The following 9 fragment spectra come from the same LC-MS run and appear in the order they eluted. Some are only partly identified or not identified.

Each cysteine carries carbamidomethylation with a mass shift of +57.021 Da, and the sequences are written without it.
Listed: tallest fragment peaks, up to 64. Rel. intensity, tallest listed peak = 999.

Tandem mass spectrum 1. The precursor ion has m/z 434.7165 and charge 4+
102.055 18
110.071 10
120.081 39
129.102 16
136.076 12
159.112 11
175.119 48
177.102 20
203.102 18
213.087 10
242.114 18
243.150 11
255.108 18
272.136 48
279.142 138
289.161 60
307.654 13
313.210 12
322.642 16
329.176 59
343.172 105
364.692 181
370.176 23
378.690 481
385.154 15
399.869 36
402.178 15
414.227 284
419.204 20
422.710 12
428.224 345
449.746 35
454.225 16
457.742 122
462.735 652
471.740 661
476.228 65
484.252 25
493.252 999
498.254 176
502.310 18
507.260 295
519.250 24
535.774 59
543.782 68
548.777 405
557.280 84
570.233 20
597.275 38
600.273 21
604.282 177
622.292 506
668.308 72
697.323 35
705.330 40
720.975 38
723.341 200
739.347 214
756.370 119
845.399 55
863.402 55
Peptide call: RREDGAAVSATEGFNR
Chance of being right: 99%
Elemental formula: C70H114N26O26 | Cleavages seen: 12 of 15 | Source protein: Glucose-6-phosphate isomerase (PPAR00522_LOCUS15569, A0A7S0V6I9)
Peak annotations:
- 175.119: y1
- 289.161: y2
- 493.252: y4
- 622.292: y5
- 723.341: y6
- 313.210: b2
- 557.280: b4
- 279.142: b4²⁺
- 307.654: b5²⁺
- 343.172: b6²⁺
- 756.370: b7
- 378.690: b7²⁺
- 428.224: b8²⁺
- 471.740: b9²⁺
- 507.260: b10²⁺
- 272.136: y2-NH3
- 419.204: y3-NH3
- 476.228: y4-NH3
- 604.282: y5-H2O
- 705.330: y6-H2O
- 863.402: y8-H2O
- 597.275: b5-NH3
- 668.308: b6-NH3
- 739.347: b7-NH3
- 370.176: b7-NH3²⁺
- 462.735: b9-H2O²⁺
- 498.254: b10-H2O²⁺
- 548.777: b11-H2O²⁺
- 102.055: imm(E)
- 120.081: imm(F)

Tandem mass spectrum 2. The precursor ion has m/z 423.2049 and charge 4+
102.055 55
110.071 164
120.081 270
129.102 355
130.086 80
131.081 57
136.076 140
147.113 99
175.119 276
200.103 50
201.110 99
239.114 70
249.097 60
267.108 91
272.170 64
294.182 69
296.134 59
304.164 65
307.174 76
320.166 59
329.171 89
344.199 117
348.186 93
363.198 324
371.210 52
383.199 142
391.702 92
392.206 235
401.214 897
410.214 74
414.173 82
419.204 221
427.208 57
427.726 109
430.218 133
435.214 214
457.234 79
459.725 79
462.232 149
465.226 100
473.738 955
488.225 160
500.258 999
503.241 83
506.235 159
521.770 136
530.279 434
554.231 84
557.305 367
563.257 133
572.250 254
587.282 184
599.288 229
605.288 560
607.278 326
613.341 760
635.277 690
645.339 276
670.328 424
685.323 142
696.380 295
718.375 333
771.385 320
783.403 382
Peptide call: FEHTGLSASM(ox)LHSTR
Chance of being right: 99%
Elemental formula: C71H112N22O24S | Cleavages seen: 8 of 14 | Source protein: RNA helicase (PPAR00522_LOCUS9962, A0A7S0YFI4)
Peak annotations:
- 175.119: y1
- 363.198: y3
- 500.258: y4
- 613.341: y5
- 307.174: y5²⁺
- 459.725: y8²⁺
- 503.241: y9²⁺
- 414.173: b3
- 572.250: b5
- 685.323: b6
- 696.380: y6-CH4SO
- 427.726: y8-CH4SO²⁺
- 554.231: b5-H2O
- 296.134: int(HTG)
- 102.055: imm(E)
- 110.071: imm(H)
- 120.081: imm(F)

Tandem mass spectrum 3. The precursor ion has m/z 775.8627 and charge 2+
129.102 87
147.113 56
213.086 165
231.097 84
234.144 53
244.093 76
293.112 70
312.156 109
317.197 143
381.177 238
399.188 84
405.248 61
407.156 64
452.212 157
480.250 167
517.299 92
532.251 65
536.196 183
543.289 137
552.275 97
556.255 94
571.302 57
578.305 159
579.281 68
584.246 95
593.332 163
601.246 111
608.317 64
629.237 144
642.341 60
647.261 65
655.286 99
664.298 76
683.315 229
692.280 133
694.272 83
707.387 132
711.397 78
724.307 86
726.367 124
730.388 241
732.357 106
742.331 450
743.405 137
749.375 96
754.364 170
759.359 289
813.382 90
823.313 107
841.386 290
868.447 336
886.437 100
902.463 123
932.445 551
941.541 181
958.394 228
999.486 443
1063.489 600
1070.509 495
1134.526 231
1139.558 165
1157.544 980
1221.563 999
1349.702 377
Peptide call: ETVSAMSDHIVM(ox)SK
Chance of being right: 99%
Elemental formula: C63H107N17O24S2 | Cleavages seen: 11 of 13 | Source protein: Elongation factor Tu, chloroplastic (PPAR00522_LOCUS3207, A0A6U0UDS7)
Peak annotations:
- 147.113: y1
- 234.144: y2
- 381.177: y3
- 480.250: y4
- 593.332: y5
- 730.388: y6
- 932.445: y8
- 1063.489: y9
- 532.251: y9²⁺
- 1134.526: y10
- 1221.563: y11
- 231.097: b2
- 958.394: b9
- 129.102: y1-H2O
- 868.447: y8-CH4SO
- 999.486: y9-CH4SO
- 213.086: b2-H2O
- 312.156: b3-H2O
- 399.188: b4-H2O

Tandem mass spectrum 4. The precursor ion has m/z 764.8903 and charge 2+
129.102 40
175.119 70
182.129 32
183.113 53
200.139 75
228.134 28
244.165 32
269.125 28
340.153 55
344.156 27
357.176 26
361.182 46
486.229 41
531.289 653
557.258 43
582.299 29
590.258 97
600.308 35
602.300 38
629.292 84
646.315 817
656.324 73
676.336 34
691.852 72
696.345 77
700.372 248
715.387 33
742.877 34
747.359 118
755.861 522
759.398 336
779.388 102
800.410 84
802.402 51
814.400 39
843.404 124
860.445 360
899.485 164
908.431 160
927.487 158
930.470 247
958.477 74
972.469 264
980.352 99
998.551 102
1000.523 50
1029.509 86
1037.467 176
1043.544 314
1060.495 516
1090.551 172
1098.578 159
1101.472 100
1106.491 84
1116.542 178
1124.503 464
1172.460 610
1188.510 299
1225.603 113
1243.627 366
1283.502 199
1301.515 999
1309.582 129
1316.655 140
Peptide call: ERAELGASIYYTR
Chance of being right: 99%
Elemental formula: C67H105N19O22 | Cleavages seen: 10 of 12 | Source protein: Cytochrome b-c1 complex subunit 7 (PPAR00522_LOCUS2184, A0A6U0U149)
Peak annotations:
- 175.119: y1
- 602.300: y4
- 715.387: y5
- 802.402: y6
- 930.470: y8
- 1043.544: y9
- 1243.627: y11
- 700.372: y12²⁺
- 486.229: b4
- 656.324: b6
- 814.400: b8
- 927.487: b9
- 1090.551: b10
- 1225.603: y11-H2O
- 691.852: y12-NH3²⁺
- 269.125: b2-NH3
- 582.299: b5-NH3

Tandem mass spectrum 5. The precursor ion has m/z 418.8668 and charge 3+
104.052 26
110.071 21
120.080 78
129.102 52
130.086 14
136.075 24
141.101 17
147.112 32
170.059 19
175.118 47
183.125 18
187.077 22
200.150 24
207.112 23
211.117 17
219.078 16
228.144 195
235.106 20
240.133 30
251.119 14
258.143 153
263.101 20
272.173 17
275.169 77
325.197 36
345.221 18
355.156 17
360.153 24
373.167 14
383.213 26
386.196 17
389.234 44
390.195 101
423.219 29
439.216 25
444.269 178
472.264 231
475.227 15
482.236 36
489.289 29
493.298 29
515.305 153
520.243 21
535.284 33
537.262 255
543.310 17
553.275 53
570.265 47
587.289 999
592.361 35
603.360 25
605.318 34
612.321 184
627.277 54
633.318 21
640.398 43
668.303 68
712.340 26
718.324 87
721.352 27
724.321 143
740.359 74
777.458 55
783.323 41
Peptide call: RAPFDMFDQK
Chance of being right: 99%
Elemental formula: C56H83N15O16S | Cleavages seen: 8 of 9 | Source protein: Histidine kinase/HSP90-like ATPase domain-containing protein (PPAR00522_LOCUS4329, A0A7S0YC02)
Peak annotations:
- 147.112: y1
- 275.169: y2
- 390.195: y3
- 537.262: y4
- 668.303: y5
- 783.323: y6
- 228.144: b2
- 325.197: b3
- 472.264: b4
- 587.289: b5
- 718.324: b6
- 129.102: y1-H2O
- 130.086: y1-NH3
- 258.143: y2-NH3
- 373.167: y3-NH3
- 211.117: b2-NH3
- 570.265: b5-NH3
- 200.150: a2
- 444.269: a4
- 235.106: int(FD-CO)
- 263.101: int(FD)
- 360.153: int(PFD)
- 104.052: imm(M)
- 120.080: imm(F)

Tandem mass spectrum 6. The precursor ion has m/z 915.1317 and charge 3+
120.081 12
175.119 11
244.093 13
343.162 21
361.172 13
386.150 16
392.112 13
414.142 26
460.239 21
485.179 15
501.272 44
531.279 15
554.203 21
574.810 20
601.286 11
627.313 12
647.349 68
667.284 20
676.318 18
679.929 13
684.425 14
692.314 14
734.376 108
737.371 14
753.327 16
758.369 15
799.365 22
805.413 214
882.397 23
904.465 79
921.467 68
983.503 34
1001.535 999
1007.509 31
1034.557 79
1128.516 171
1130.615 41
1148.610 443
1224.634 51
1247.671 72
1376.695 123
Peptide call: SSSVVAYESGSSLLEVFPVASGAASVSR
Chance of being right: 90%
Elemental formula: C119H191N31O43 | Cleavages seen: 11 of 27
Peak annotations:
- 175.119: y1
- 647.349: y7
- 734.376: y8
- 805.413: y9
- 1001.535: y11
- 501.272: y11²⁺
- 1148.610: y12
- 574.810: y12²⁺
- 1247.671: y13
- 1376.695: y14
- 361.172: b4
- 460.239: b5
- 531.279: b6
- 1130.615: y12-H2O
- 244.093: b3-H2O
- 343.162: b4-H2O
- 676.318: b7-H2O
- 120.081: imm(F)

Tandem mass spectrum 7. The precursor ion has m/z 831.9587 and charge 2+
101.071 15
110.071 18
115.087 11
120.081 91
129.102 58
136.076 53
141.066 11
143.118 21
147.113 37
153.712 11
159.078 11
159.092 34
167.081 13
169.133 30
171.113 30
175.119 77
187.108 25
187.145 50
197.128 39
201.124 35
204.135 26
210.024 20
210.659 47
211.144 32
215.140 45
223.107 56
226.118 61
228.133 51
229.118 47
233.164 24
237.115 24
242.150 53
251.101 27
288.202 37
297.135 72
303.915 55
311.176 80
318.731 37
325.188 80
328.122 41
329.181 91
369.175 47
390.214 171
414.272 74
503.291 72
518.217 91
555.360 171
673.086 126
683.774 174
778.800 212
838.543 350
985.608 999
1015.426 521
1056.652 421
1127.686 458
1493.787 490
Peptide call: SYVDAAAFAIVPVLAR
Chance of being right: 90%
Elemental formula: C78H123N19O21 | Cleavages seen: 7 of 15 | Source protein: Uncharacterized protein (PPAR00522_LOCUS11439, A0A7S0YGH0)
Peak annotations:
- 175.119: y1
- 555.360: y5
- 838.543: y8
- 985.608: y9
- 1056.652: y10
- 1127.686: y11
- 251.101: b2
- 518.217: b5-H2O
- 223.107: a2
- 169.133: int(VP-CO)
- 197.128: int(VP)
- 120.081: imm(F)
- 136.076: imm(Y)

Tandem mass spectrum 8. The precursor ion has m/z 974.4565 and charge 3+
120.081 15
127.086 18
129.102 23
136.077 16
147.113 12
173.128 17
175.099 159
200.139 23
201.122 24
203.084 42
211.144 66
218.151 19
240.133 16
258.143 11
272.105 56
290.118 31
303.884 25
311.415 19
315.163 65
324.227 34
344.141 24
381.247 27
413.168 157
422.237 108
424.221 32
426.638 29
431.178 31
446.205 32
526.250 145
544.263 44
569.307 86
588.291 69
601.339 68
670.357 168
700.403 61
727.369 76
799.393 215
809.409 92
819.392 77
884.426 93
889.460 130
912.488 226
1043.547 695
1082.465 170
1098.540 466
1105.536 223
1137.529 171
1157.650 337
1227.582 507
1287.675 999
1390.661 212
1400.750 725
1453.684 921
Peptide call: AMSLNMGM(ox)LASNEEAKEWIETFGFAK
Chance of being right: 80%
Alternative assignments: AMSLNM(ox)GMLASNEEAKEWIETFGFAK - 10%
These differ only in where the modification sits.
Source protein: Uncharacterized protein (PPAR00522_LOCUS8147, A0A6U0UXS4)
Peak annotations for the first candidate:
- 147.113: y1
- 218.151: y2
- 422.237: y4
- 569.307: y5
- 670.357: y6
- 799.393: y7
- 912.488: y8
- 1098.540: y9
- 1227.582: y10
- 1137.529: y20²⁺
- 203.084: b2
- 290.118: b3
- 129.102: y1-H2O
- 200.139: y2-H2O
- 201.122: y2-NH3
- 1105.536: y20-CH4SO²⁺
- 272.105: b3-H2O
- 315.163: int(SLN)
- 446.205: int(MSLN)
- 120.081: imm(F)

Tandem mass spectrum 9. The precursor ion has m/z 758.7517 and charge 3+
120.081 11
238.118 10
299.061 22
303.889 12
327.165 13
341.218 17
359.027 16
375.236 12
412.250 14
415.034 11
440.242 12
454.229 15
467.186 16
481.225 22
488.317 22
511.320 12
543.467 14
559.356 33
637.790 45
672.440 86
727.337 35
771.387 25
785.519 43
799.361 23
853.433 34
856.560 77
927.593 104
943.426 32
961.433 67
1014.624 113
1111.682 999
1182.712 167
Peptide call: QASGTGVGSFSLAPSAALLALLSR
Chance of being right: 90%
Elemental formula: C100H168N28O32 | Cleavages seen: 10 of 23 | Source protein: Alpha,alpha-trehalose-phosphate synthase (UDP-forming) (PPAR00522_LOCUS19753, A0A7S0VJU0)
Peak annotations:
- 375.236: y3
- 488.317: y4
- 559.356: y5
- 672.440: y6
- 785.519: y7
- 856.560: y8
- 927.593: y9
- 1014.624: y10
- 1111.682: y11
- 1182.712: y12
- 727.337: b9-H2O
- 961.433: b11-H2O
- 327.165: int(APSA)
- 120.081: imm(F)

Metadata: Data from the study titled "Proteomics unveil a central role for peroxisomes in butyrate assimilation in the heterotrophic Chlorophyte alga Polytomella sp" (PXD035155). Sample origin: Polytomella sp. SAG 198.80. Conditions of this sample: strain: SAG 198.80; material: cells; medium: HAP medium with acetate (1 gC/L); time: exponential growth phase. The digest was prepared with trypsin. What were the spectra measured on? Q Exactive HF.